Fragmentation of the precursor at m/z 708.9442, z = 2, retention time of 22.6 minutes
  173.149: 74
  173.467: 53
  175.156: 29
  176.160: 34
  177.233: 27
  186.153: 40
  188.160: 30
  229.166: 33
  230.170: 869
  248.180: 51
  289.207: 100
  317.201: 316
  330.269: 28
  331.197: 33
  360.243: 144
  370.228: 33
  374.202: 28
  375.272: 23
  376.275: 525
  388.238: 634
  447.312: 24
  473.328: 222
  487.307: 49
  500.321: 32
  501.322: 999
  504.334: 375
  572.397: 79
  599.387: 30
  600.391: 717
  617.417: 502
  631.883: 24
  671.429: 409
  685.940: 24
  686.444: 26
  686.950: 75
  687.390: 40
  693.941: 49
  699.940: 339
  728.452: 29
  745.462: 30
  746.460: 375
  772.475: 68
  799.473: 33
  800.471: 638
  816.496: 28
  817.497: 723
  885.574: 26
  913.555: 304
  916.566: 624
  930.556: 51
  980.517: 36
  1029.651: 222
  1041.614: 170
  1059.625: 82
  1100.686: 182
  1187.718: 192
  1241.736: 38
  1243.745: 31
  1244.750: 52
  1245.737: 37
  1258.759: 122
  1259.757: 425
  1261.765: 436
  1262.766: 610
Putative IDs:
1. (+229.16)-SAIVAELQK(+229.16) (confidence 0.99)
Modifications: a TMT 6/10/11-plex tag on the N-terminus and a TMT 6/10/11-plex tag on K9
Molecular formula: C58[13C]8H115N13[15N]2O18
Precursor error: -1.1 ppm
Cleavages seen: 8 of 8
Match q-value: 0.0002
Stretches of unproven order: none
Ion assignments: 230.170: whole tag, 289.207: a1, 317.201: b1, 360.243: a2, 370.228: b2-H2O, 376.275: y1, 388.238: b2, 473.328: a3, 487.307: y2-NH3, 501.322: b3, 504.334: y2, 572.397: a4, 600.391: b4, 617.417: y3, 671.429: b5, 699.940: p-H2O++, 728.452: y4-H2O, 746.460: y4, 772.475: a6, 800.471: b6, 817.497: y5, 913.555: b7, 916.566: y6, 1029.651: y7, 1041.614: b8, 1100.686: y8

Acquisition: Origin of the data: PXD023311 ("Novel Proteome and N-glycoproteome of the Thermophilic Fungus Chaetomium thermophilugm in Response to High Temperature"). Species sampled: Thermochaetoides thermophila. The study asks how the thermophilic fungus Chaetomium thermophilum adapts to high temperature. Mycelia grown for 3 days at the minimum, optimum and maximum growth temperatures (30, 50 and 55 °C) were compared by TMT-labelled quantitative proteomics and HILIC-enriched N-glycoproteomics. The sample: strain: CGMCC 3.17990; material: mycelium; medium: CCM medium; time: 3 days growth; temperature: 30, 50 and 55 °C mixed in one TMT set; fraction: 10. The digesting enzyme was trypsin. MS/MS on Q Exactive Plus, fragmentation by HCD.